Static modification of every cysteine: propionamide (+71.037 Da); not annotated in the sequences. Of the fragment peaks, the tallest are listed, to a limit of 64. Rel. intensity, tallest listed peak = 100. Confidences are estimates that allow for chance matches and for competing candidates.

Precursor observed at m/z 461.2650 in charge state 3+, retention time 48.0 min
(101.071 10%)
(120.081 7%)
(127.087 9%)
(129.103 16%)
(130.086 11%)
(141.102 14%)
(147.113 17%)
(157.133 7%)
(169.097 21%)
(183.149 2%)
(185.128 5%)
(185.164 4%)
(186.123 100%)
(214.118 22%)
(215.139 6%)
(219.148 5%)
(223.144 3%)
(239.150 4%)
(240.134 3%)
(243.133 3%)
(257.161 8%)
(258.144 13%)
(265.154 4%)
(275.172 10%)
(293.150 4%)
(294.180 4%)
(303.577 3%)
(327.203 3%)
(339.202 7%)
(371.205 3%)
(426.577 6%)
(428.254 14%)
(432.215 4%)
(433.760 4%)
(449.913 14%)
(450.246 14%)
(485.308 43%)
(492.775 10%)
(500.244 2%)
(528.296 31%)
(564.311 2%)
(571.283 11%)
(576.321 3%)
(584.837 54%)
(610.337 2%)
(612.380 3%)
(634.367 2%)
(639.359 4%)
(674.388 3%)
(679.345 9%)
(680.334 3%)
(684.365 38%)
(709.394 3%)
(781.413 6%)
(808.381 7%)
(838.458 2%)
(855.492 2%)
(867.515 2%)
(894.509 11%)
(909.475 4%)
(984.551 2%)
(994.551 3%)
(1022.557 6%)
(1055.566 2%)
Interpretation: NVLAEVRDPLQK (99%)
Modifications: none
Formula: C60H104N18O19
Error: +0.5 ppm
Explained intensity: 61%
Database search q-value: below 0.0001
Source protein: Apoptosis-associated speck-like protein containing a CARD (PYCARD, Q8HXK9)
Protein positions: 95-106
Species: Bos taurus
Fragment ions: 101.071 (imm. Q), 129.103 (y1-H2O), 130.086 (y1-NH3), 147.113 (y1), 157.133 (internal LA-CO), 185.128 (internal LA), 186.123 (a2), 214.118 (b2), 257.161 (y2-H2O), 258.144 (y2-NH3), 275.172 (y2), 327.203 (b3), 339.202 (internal PLQ), 371.205 (internal VRD), 428.254 (y7(2+)), 485.308 (y4), 492.775 (y8(2+)), 500.244 (internal EVRD), 528.296 (y9(2+)), 576.321 (y10-NH3(2+)), 584.837 (y10(2+)), 634.367 (y11(2+)), 855.492 (y7), 984.551 (y8), 1055.566 (y9)

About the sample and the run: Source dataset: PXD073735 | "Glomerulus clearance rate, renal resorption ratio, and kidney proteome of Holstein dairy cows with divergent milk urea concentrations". Species of origin: Bos taurus. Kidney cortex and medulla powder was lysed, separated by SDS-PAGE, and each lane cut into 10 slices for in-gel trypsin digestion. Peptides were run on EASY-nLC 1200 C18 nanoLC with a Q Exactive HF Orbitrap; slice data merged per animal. Experimental condition: strain: German Holstein; material: kidney cortex and medulla; medium: total mixed ration, 15% crude protein. Digestion enzyme: trypsin. Acquisition instrument: Q Exactive HF.